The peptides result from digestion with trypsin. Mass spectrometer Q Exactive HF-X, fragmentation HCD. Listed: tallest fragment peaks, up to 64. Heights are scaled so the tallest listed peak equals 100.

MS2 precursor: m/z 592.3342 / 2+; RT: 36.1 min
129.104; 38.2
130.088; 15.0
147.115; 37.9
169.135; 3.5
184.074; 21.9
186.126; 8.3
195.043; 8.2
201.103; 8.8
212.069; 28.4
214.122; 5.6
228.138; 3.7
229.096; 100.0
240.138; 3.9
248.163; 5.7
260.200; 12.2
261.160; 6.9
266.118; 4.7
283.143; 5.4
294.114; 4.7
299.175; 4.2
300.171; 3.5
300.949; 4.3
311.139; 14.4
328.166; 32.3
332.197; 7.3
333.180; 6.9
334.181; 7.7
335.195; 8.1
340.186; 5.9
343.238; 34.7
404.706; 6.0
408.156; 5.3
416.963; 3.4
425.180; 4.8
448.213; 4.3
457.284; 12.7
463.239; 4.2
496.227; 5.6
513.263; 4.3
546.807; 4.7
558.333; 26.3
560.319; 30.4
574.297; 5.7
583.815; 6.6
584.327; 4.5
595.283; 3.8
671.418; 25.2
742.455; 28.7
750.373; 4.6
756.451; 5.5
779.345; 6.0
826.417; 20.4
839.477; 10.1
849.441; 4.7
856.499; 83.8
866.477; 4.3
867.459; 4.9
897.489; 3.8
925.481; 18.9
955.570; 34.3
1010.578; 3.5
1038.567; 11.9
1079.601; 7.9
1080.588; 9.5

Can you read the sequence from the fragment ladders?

The precursor is at m/z 592.3342, its charge is 2+, and its neutral mass is 1182.654 Da.

We read the y series from the C-terminus, starting from water plus a proton (19.018):
y1 147.115: +128.097 = K
y3 343.238: +196.123 = a gap that could be P + V
y4 457.284: +114.046 = N
y5 558.333: +101.049 = T
y6 671.418: +113.085 = L/I
y7 742.455: +71.037 = A
y8 856.499: +114.044 = N
y9 955.570: +99.071 = V
Last y -> MH+ (whole peptide): 228.09 = a gap that could be D + L/I, or E + V, or M + P, or N + N

b-ion ladder, read starting at the N-terminus, from a single proton (1.007):
b2 229.096: +228.089 = a gap that could be M + P, or N + N
b3 328.166: +99.070 = V

Putting the steps together: (228.089 Da)VNALTN(196.123 Da)K. This is not a full sequence. L = Leu or Ile.

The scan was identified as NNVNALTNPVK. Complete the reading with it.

Gap 228.089 -> NN (228.086)
Gap 196.123 -> PV (196.121)
Its calculated mass is 1182.636 Da, and the precursor gives 1182.654.

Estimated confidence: 99%
Peak assignments:
229.096	b2
856.499	y8
129.104	y1-H2O
147.115	y1
343.238	y3
955.570	y9
328.166	b3
742.455	y7
212.069	b2-NH3
558.333	y5
671.418	y6
130.088	y1-NH3
311.139	b3-NH3
457.284	y4
839.477	y8-NH3
201.103	a2
186.126	int(NV-CO)
583.815	parent-NH3^2
214.122	int(NV)
425.180	b4-NH3
299.175	int(NAL)
300.171	a3